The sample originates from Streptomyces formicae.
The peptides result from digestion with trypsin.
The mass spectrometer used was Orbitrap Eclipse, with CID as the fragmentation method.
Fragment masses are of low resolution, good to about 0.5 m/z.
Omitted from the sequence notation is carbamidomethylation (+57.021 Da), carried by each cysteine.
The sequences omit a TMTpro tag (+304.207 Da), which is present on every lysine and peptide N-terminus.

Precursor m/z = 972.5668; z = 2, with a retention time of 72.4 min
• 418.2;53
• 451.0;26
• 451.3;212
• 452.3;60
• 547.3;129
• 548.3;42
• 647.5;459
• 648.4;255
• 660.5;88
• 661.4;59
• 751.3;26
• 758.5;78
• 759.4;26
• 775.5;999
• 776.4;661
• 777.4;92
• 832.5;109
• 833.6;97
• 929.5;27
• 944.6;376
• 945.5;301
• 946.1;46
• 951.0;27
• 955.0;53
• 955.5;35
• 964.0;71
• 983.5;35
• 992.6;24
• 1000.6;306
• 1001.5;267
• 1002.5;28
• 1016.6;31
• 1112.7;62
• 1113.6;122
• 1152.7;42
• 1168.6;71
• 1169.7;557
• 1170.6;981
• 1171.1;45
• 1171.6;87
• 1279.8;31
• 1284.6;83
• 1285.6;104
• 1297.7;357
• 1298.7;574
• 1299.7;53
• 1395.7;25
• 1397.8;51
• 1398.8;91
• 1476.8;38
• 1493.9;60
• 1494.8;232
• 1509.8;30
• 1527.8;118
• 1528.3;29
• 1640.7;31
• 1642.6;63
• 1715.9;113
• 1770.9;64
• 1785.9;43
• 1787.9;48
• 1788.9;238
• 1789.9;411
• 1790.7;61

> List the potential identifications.
1. LELDGPAPAEPVK (firm, 99%)

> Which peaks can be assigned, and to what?
y1: 451.3
y3: 647.5
y6: 944.6
y8: 1112.7
y9: 1169.7
y10: 1284.6
y11: 1397.8
b1: 418.2
b2: 547.3
b3: 660.5
b4: 775.5
b5: 832.5
b6: 929.5
b7: 1000.6
b9: 1168.6
b10: 1297.7
b12: 1493.9
y4-H2O: 758.5
y9-NH3: 1152.7
y12-NH3: 1509.8
b7-NH3: 983.5
b10-H2O: 1279.8
b12-NH3: 1476.8
y1 M+1: 452.3
b2 M+1: 548.3
y3 M+1: 648.4

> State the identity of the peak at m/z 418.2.
m/z 418.2: b1, the first residue (L), charge 1+.

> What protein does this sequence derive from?
Ig-like domain repeat protein (KY5_5117, A0A291QFC0), residues 424 to 436.

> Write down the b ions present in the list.
b1, b2, b3, b4, b5, b6, b7, b9, b10 and b12.